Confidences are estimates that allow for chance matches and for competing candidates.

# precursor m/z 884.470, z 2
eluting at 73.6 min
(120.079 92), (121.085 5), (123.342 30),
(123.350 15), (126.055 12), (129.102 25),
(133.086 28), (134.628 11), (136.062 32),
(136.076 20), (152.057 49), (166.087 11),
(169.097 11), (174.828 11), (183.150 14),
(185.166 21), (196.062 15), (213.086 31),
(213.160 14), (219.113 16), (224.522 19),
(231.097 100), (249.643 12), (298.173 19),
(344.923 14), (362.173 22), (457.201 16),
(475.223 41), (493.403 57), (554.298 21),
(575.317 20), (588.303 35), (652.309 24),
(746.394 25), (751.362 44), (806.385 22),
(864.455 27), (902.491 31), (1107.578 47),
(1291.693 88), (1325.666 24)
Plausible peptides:
1. IVDM(ox)LYLKDLAFVDP (prob. 0.99)
PTMs: oxidation on M4
Formula: C83H130N16O24S
Explained intensity: 53%
Protein: Metal transporter CNNM3 (CNNM3, Q8NE01)
Residues: 359-373
Protein's organism: Homo sapiens
Measured neutral mass: 1766.925 Da
Order taken from the database: I1-V2, D3-M4, K8-D9, L10-A11, F12-V13, D14-P15
Fragment ions: 120.079 immonium F, 136.076 immonium Y, 185.166 a2, 213.086 y2-H2O, 213.160 b2, 219.113 int(AF), 231.097 y2, 362.173 int(FVD), 475.223 b4, 554.298 b9(2+), 588.303 b5, 751.362 b6, 864.455 b7, 1107.578 b9, 1291.693 b11

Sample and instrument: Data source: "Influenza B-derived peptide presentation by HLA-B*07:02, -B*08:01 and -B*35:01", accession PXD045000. Sample from Homo sapiens. Data were acquired on peptides that had not been treated with a protease. Run on Q Exactive.